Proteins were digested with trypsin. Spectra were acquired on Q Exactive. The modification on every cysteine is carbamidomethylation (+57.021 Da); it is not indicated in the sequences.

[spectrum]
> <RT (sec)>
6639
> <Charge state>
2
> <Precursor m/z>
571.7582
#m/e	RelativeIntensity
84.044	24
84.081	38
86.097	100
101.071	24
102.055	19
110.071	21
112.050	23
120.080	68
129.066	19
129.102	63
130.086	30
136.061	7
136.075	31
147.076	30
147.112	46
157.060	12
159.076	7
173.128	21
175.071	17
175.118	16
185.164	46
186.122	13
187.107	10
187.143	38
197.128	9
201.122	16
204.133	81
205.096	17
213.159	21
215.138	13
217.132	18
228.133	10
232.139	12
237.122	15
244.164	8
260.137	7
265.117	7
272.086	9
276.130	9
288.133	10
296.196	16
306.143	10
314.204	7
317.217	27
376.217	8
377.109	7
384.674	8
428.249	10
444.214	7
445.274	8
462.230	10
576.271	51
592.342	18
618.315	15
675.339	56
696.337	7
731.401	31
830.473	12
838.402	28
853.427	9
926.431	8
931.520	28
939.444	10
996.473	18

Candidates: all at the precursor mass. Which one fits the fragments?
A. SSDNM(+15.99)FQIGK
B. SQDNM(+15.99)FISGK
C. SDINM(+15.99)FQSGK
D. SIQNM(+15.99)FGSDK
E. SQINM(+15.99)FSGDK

The peptide is SSDNM(+15.99)FQIGK (A). Counting the matched b and y ions gives 7 for A, 2 for B, 2 for C, 2 for D and 1 for E.

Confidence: 0.90
Peak labels: {"86.097": "Imm-L/I", "204.133": "y2", "120.080": "Imm-F", "129.102": "y1-H2O", "147.112": "y1", "84.081": "Imm-K-NH3", "130.086": "y1-NH3", "147.076": "a2", "317.217": "y3", "84.044": "Imm-Q-NH3", "101.071": "Imm-Q", "592.342": "y5", "175.071": "b2", "186.122": "y2-H2O", "157.060": "b2-H2O", "187.107": "y2-NH3", "428.249": "y4-NH3", "272.086": "b3-H2O", "853.427": "y7", "445.274": "y4", "377.109": "int DNM(+15.99)"}
Probably co-isolated: FGTYVNTEGR (2+, m/z 572.27): y1 175.118, b2 205.096, y2 232.139, b3 306.143, y4 462.230, y5 576.271, y6 675.339, y7 838.402, y8 939.444, y9 996.473